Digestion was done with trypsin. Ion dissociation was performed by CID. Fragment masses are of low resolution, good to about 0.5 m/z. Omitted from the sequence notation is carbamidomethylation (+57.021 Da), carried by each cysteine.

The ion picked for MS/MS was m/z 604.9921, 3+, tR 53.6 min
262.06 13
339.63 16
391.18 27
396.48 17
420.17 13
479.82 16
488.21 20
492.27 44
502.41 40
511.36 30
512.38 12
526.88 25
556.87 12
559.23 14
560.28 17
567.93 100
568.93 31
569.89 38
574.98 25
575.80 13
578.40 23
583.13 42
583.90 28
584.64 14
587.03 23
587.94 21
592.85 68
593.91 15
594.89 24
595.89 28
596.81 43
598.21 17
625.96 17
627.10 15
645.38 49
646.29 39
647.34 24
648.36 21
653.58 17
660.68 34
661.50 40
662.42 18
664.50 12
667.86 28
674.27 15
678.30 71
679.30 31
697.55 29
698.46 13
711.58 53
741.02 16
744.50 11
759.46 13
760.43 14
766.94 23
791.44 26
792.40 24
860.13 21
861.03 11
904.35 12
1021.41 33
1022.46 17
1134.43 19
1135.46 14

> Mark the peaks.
{"420.17": "y4", "583.13": "y11^2", "511.36": "b9^2", "697.55": "b13^2", "741.02": "b14^2", "502.41": "b9-H2O^2"}

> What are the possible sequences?
RPALPLPIYDDAASSAR (fairly high, 95%)

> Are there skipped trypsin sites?
Zero.

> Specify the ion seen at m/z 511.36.
Identity of m/z 511.36: b9^2 - the first 9 residues (RPALPLPIY), charge 2+.

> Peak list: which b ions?
b9, b13 and b14.

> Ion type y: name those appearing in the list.
y4 and y11.